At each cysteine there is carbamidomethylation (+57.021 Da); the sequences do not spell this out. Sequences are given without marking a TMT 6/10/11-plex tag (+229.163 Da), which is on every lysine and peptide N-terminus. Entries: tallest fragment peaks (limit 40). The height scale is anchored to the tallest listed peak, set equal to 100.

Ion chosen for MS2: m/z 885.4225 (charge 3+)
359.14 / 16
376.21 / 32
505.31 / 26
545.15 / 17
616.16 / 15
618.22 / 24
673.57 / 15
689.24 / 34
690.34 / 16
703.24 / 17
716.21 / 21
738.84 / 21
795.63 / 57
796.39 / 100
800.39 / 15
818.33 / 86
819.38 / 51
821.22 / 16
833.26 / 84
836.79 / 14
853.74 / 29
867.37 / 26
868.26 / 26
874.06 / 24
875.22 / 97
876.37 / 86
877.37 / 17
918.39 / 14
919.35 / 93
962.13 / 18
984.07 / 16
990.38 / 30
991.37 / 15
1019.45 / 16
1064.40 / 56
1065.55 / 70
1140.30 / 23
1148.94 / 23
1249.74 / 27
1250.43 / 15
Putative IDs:
* ESVASGDDRAEEDMDEAIEK (0.99)
PTMs: only the fixed ones | Elemental formula: C102[13C]8H178N26[15N]2O45S | Calculated monoisotopic mass: 2653.2431 Da | Mass error: +1.0 ppm | Explained intensity: 60% | Backbone bonds with an ion: 14 of 19 | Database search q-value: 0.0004 | Taxon: Homo sapiens | Neutral mass: 2653.246 Da | Order not fixed by the main ion series: S2-V3, G6-D7, R9-E11, M14-D15
Labelled peaks: y1+ 376.21; y2+ 505.31; y3+ 618.22; y4+ 689.24; y5+ 818.33; y7+ 1064.40; y12++ 833.26; y19++ 1148.94; b3+ 545.15; b4+ 616.16; b5+ 703.24; b7+ 875.22; b8+ 990.38; b11++ 673.57; b12++ 738.84; b13++ 795.63; b15++ 919.35; y5-H2O+ 800.39; b1+ or y1-NH3+ 359.14; y4+ iso1 690.34; y5+ iso1 819.38; b8+ iso1 991.37

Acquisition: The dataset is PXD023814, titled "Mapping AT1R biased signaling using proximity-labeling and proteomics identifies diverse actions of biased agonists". Sample species: Homo sapiens. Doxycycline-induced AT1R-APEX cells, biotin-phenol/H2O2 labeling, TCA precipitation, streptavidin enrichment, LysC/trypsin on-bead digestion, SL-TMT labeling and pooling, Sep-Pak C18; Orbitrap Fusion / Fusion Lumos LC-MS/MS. Sample details: material: cells (streptavidin-enriched proximity-labeled proteins); genotype: doxycycline-inducible AT1R-APEX overexpression; extract: biotin-streptavidin enrichment; method: TMT multiplexed labeling, Orbitrap. Enzymatic digestion was performed using trypsin. Spectra were acquired by CID fragmentation. Fragment tolerance: 0.5 m/z.